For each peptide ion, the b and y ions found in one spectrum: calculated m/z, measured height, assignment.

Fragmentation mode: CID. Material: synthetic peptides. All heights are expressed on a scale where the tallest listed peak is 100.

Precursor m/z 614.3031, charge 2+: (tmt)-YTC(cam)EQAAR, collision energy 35
175.119/7 (y1)
223.130/1 (y4++)
246.156/6 (y2)
317.193/5 (y3)
367.666/6 (y6++)
418.190/9 (y7++)
445.252/86 (y4)
494.281/37 (b2)
574.294/18 (y5)
654.312/26 (b3)
734.325/8 (y6)
783.354/100 (b4)
835.373/4 (y7)
911.413/39 (b5)
982.450/59 (b6)
1053.487/49 (b7)

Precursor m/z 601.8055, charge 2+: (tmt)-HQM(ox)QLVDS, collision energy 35
221.077/1 (y2)
320.145/1 (y3)
367.229/4 (b1)
385.694/24 (b4++)
433.229/1 (y4)
442.237/100 (b5++)
491.771/82 (b6++)
495.288/3 (b2)
549.284/94 (b7++)
561.288/8 (y5)
642.323/3 (b3)
770.382/4 (b4)
836.382/1 (y7)
883.466/10 (b5)
982.534/2 (b6)

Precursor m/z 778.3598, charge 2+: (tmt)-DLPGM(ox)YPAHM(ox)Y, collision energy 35
329.117/6 (y2)
345.197/18 (b1)
458.281/21 (b2)
466.175/15 (y3)
537.213/3 (y4)
555.334/2 (b3)
606.265/2 (y10++)
612.355/3 (b4)
614.305/85 (b9++)
634.265/38 (y5)
687.823/100 (b10++)
759.391/13 (b5)
797.329/8 (y6)
922.454/47 (b6)
944.364/1 (y7)
1001.386/2 (y8)
1019.507/3 (b7)
1090.544/32 (b8)
1098.438/18 (y9)
1211.522/10 (y10)
1227.603/11 (b9)

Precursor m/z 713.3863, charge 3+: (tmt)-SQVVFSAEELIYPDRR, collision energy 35
272.154/8 (y4++)
317.202/7 (b1)
331.220/76 (y2)
353.685/13 (y5++)
410.227/7 (y6++)
445.261/15 (b2)
446.247/3 (y3)
466.769/37 (y7++)
531.291/40 (y8++)
543.300/17 (y4)
544.329/43 (b3)
595.812/5 (y9++)
631.330/4 (y10++)
643.398/100 (b4)
674.846/7 (y11++)
706.363/3 (y5)
748.381/11 (y12++)
790.466/76 (b5)
797.915/19 (y13++)
819.447/9 (y6)
877.498/37 (b6)
911.478/16 (y15++)
932.531/5 (y7)
948.535/35 (b7)
982.520/79 (b15++)
1061.574/4 (y8)
1077.578/35 (b8)
1206.620/49 (b9)
1319.704/29 (b10)
1432.788/32 (b11)
1594.822/1 (y13)
1595.852/15 (b12)
1807.932/29 (b14)

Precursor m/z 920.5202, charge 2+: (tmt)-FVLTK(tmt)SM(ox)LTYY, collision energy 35
345.145/2 (y2)
377.239/18 (b1)
446.192/2 (y3)
476.307/22 (b2)
524.352/14 (b5++)
559.276/2 (y4)
567.868/18 (b6++)
589.391/20 (b3)
626.328/2 (y8++)
641.386/25 (b7++)
690.439/10 (b4)
697.928/43 (b8++)
706.312/4 (y5)
748.452/100 (b9++)
793.344/4 (y6)
829.983/86 (b10++)
1047.697/16 (b5)
1134.729/8 (b6)
1150.602/9 (y7)
1251.649/16 (y8)
1281.764/4 (b7)
1364.733/16 (y9)
1394.848/3 (b8)
1463.802/10 (y10)
1495.896/1 (b9)

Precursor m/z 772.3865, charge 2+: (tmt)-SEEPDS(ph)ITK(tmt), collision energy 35
317.202/9 (b1)
376.276/42 (y1)
436.720/2 (y5++)
446.245/29 (b2)
477.323/29 (y2)
485.246/4 (y6++)
549.768/2 (y7++)
575.287/100 (b3)
590.407/40 (y3)
614.289/4 (y8++)
672.340/11 (b4)
757.406/51 (y4)
787.367/83 (b5)
872.433/23 (y5)
954.365/4 (b6)
969.486/71 (y6)
1098.528/4 (y7)
1168.497/6 (b8)